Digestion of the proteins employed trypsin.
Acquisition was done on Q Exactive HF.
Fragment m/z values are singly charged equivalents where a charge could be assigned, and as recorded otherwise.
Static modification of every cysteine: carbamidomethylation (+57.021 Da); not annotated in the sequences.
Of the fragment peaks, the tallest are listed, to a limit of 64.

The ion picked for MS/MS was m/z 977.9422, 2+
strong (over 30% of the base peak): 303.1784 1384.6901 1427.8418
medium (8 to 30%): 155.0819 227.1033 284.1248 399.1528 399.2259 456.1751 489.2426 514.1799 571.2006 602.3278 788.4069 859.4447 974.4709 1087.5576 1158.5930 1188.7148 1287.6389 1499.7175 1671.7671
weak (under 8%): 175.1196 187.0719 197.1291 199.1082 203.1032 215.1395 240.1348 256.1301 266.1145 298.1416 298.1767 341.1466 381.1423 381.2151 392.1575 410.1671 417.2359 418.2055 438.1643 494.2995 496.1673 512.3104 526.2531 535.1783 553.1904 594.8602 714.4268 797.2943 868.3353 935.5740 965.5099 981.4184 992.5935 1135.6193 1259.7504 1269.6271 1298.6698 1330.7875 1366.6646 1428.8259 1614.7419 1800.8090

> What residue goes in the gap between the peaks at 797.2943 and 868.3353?
Gap: 71.0410 | Match: alanine (A) | Residue mass: 71.0371

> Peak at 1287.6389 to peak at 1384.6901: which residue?
The spacing of 97.0512 matches proline (P), whose residue mass is 97.0528.

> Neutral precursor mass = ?
1953.870 Da = 2 × (m/z − 1.00728).

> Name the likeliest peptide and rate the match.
{"GPEGDDPEALDAWLADGAR": 0.99}

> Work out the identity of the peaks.
175.1196 -> y_1, 303.1784 -> y_3, 418.2055 -> y_4, 489.2426 -> y_5, 602.3278 -> y_6, 788.4069 -> y_7, 859.4447 -> y_8, 974.4709 -> y_9, 1087.5576 -> y_10, 1158.5930 -> y_11, 1287.6389 -> y_12, 1384.6901 -> y_13, 1499.7175 -> y_14, 1614.7419 -> y_15, 1671.7671 -> y_16, 1800.8090 -> y_17, 155.0819 -> b_2, 284.1248 -> b_3, 341.1466 -> b_4, 456.1751 -> b_5, 571.2006 -> b_6, 797.2943 -> b_8, 868.3353 -> b_9, 981.4184 -> b_10, 1269.6271 -> y_12-18, 266.1145 -> b_3-18, 438.1643 -> b_5-18, 553.1904 -> b_6-18, 256.1301 -> a_3, 187.0719 -> int(EG), 199.1082 -> int(PE-28), 227.1033 -> int(PE), 298.1416 -> int(PEA), 399.1528 -> int(PEGD), 514.1799 -> int(PEGDD), 526.2531 -> int(PEALD)

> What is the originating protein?
Maleylpyruvate isomerase family mycothiol-dependent enzyme (SRIMR7_28750, A0ABY3Z8P5), residues 82 to 100.